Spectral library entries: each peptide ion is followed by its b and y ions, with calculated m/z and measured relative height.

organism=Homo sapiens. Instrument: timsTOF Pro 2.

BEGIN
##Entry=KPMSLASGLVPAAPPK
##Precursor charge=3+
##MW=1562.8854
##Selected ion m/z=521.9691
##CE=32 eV
#Ion m/z  INTENSITY  Ion
244.166  23  y2
290.676  17  y6^2
341.218  11  y3
412.255  4  y4
444.228  11  b4
483.293  20  y5
557.312  14  b5
580.345  100  y6
628.349  13  b6
679.414  4  y7
715.381  4  b7
772.402  16  b8
792.498  7  y8
849.519  11  y9
885.486  16  b9
984.555  8  b10
END

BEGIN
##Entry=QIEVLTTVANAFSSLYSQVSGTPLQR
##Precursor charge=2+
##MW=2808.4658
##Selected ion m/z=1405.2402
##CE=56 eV
#Ion m/z  INTENSITY  Ion
513.314  100  y4
583.345  100  b5
671.383  84  y6
758.416  45  y7
785.440  83  b7
1072.575  57  y10
1140.626  83  b11
1287.694  11  b12
1435.754  11  y13
END

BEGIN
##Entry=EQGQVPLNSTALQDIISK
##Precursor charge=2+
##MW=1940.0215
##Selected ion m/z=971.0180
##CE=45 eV
#Ion m/z  INTENSITY  Ion
443.188  46  b4
542.257  100  b5
703.398  53  y6
887.520  73  y8
1075.599  60  y10
1189.642  25  y11
1399.779  39  y13
1498.848  52  y14
END

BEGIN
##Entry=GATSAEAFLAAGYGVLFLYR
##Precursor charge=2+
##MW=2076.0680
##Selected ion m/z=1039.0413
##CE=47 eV
#Ion m/z  INTENSITY  Ion
338.182  55  y2
388.183  93  b5
451.266  30  y3
517.225  20  b6
588.262  40  b7
598.335  100  y4
711.419  47  y5
735.331  49  b8
810.487  31  y6
848.415  28  b9
867.509  26  y7
919.452  59  b10
990.489  46  b11
1030.572  49  y8
1047.510  5  b12
1087.594  26  y9
1158.631  52  y10
1229.668  28  y11
1267.595  14  b14
1342.752  37  y12
1366.664  40  b15
1479.748  33  b16
1489.820  44  y13
1560.857  46  y14
1626.816  5  b17
END

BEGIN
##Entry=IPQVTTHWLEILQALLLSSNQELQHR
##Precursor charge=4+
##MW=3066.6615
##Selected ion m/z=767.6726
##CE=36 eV
#Ion m/z  INTENSITY  Ion
549.768  94  y9^2
603.319  51  b10^2
606.310  62  y10^2
659.861  57  b11^2
662.852  64  y11^2
682.363  58  y5
719.394  41  y12^2
754.913  59  y13^2
810.422  31  y6
815.951  28  b14^2
818.942  100  y14^2
875.484  36  y15^2
924.465  29  y7
932.026  53  y16^2
996.547  6  y17^2
1011.497  42  y8
END

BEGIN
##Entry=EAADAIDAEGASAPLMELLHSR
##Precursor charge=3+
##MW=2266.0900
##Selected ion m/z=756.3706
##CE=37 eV
#Ion m/z  INTENSITY  Ion
387.151  100  b4
399.210  33  y3
458.188  28  b5
512.294  46  y4
548.303  68  y9^2
571.272  33  b6
583.821  59  y10^2
625.378  41  y5
627.337  47  y11^2
686.299  33  b7
691.366  53  y13^2
754.421  21  y6
755.888  67  y14^2
757.336  35  b8
791.406  64  y15^2
848.920  41  y16^2
885.461  51  y7
886.379  21  b9
905.462  55  y17^2
940.980  62  y18^2
998.494  72  y19^2
998.545  14  y8
1014.437  18  b11
1034.012  51  y20^2
1095.598  54  y9
1101.469  11  b12
1166.635  43  y10
1172.507  38  b13
1253.667  39  y11
1381.726  12  y13
1510.768  54  y14
END